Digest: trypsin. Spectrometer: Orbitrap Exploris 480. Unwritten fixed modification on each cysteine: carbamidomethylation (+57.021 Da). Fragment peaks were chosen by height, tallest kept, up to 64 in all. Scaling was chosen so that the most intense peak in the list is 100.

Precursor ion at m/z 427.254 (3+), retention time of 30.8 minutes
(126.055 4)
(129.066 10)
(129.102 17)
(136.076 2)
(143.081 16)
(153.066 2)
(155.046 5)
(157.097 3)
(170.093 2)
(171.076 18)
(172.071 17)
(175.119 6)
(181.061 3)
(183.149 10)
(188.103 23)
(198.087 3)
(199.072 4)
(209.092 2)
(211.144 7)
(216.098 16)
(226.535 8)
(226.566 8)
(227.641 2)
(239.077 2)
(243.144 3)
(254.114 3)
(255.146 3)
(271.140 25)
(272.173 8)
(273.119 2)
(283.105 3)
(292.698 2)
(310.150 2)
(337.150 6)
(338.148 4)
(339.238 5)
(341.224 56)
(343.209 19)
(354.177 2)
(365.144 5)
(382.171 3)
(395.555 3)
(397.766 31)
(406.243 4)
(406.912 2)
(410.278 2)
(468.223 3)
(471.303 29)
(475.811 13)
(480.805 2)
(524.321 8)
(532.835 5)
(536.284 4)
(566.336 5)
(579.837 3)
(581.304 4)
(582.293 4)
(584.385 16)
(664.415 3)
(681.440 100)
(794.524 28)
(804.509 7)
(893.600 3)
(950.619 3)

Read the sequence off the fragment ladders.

The precursor ion (m/z 427.254, charge 3+) has a neutral mass of 1278.740 Da.

y series | from C-terminus | start H2O + H+ (19.018):
y1 175.119: +156.101 = R
y2 272.173: +97.054 = P
y3 343.209: +71.036 = A
y4 471.303: +128.094 = K
y5 584.385: +113.082 = L/I
y6 681.440: +97.055 = P
y7 794.524: +113.084 = L/I
y8 893.600: +99.076 = V
y9 950.619: +57.019 = G
Subtracting the last y ion from MH+: 329.13 = a gap (residues unknown)

Putting the steps together: [329.13]GVLPLKAPR. This is not a full sequence. L stands for leucine or isoleucine, which have the same mass.

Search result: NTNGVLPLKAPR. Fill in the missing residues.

Gap 329.13 -> NTN (329.134)
The peptide's calculated mass is 1278.741 Da.

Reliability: secure
Fragment ions:
175.119,y(1)
272.173,y(2)
343.209,y(3)
471.303,y(4)
584.385,y(5)
292.698,y(5)(2+)
681.440,y(6)
341.224,y(6)(2+)
794.524,y(7)
397.766,y(7)(2+)
893.600,y(8)
950.619,y(9)
475.811,y(9)(2+)
532.835,y(10)(2+)
216.098,b(2)
255.146,y(2)-NH3
227.641,y(4)-NH3(2+)
664.415,y(6)-NH3
524.321,y(10)-NH3(2+)
198.087,b(2)-H2O
199.072,b(2)-NH3
468.223,b(5)-H2O
581.304,b(6)-H2O
582.293,b(6)-NH3
188.103,a(2)
129.102,internal-GV-CO
157.097,internal-GV
172.071,internal-NG
183.149,internal-LP-CO
211.144,internal-LP
271.140,internal-NGV
273.119,internal-TNG
339.238,internal-PLK
410.278,internal-PLKA